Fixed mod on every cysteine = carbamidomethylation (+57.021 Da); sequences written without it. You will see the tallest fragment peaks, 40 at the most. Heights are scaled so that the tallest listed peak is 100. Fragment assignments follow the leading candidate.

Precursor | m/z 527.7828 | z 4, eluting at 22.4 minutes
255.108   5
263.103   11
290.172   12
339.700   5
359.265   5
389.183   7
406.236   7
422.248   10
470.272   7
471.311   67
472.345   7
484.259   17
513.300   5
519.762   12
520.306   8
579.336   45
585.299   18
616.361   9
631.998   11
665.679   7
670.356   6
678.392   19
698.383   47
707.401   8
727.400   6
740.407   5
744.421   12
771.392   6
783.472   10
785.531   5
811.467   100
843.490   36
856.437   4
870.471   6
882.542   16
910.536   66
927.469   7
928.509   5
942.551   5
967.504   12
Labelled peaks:
y5	579.336
y5²⁺	290.172
y6 +Q	707.401
y8 +PY	967.504
y8²⁺	484.259
y13²⁺	740.407
y17³⁺	631.998
y18³⁺ +T	665.679
ID: LTADEVKALEAPYQPHAVR
Conf.: probable, 90%
Formula: C94H150N26O29
Theoretical neutral mass: 2107.1062 Da
Intensity explained: 18%
Cleavages seen: 6 of 18
From protein: Oxidoreductase, aldo/keto reductase family (MXAN_4003, Q1D590)
Position in protein: 306-324
Residues whose order the peaks leave open: A3-V6, K7-A11, P12-Y13, P15-R19

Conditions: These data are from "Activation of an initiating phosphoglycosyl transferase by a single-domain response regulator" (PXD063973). Sample from Myxococcus xanthus DK 1622. Sample conditions: strain: DK1622 background; material: cells. Cleavage enzyme: trypsin. Instrument: Orbitrap Exploris 480; fragmentation: HCD.